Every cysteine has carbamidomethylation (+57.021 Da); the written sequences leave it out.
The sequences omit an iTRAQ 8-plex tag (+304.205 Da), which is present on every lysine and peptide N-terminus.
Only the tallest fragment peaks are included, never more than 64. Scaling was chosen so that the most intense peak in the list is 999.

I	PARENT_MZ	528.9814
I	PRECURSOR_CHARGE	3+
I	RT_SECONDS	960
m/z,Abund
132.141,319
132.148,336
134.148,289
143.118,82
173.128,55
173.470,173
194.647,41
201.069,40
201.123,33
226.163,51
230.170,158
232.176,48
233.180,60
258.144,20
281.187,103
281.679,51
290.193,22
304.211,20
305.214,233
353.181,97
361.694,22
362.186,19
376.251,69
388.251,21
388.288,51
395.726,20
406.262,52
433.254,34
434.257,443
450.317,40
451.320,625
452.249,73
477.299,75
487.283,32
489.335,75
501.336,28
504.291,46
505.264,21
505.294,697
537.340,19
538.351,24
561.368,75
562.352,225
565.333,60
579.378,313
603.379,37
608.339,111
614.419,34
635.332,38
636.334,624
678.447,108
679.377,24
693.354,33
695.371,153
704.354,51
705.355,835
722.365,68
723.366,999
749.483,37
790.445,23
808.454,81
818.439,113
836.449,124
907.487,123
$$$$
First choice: EAMSIAVQK (very strong, 99%)
Modified residues: only the fixed ones
Elemental formula: C55[13C]14H121N17[15N]2O20S
Monoisotopic mass: 1583.9166 Da
Precursor mass error: +3.6 ppm
Matched intensity: 70%
Bonds covered: 8 of 8
Observed mass: 1583.922 Da
Order not fixed by the main ion series: none
Fragment annotation: 173.128 (SI-CO internal); 201.123 (SI internal); 226.163 (y1^2); 281.679 (y2-NH3^2); 290.193 (y2^2); 305.214 (tag ion); 406.262 (a1); 434.257 (b1); 451.320 (y1); 477.299 (a2); 487.283 (b2-H2O); 505.294 (b2); 561.368 (y2-H2O); 562.352 (y2-NH3); 579.378 (y2); 608.339 (a3); 636.334 (b3); 678.447 (y3); 695.371 (a4); 705.355 (b4-H2O); 723.366 (b4); 749.483 (y4); 808.454 (a5); 818.439 (b5-H2O); 836.449 (b5); 907.487 (b6)

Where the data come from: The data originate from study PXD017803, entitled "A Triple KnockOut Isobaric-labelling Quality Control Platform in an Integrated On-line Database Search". Species sampled: Saccharomyces cerevisiae. The study presents a quality control platform for isobaric-tag (TMTpro) quantification built on a Triple Knock-Out yeast digest standard, in which knockout channels reveal ratio compression from ion interference. Labelled standard digests are acquired with different acquisition methods to compare interference and instrument performance. The peptides come from proteins digested with trypsin. Fragmentation by HCD.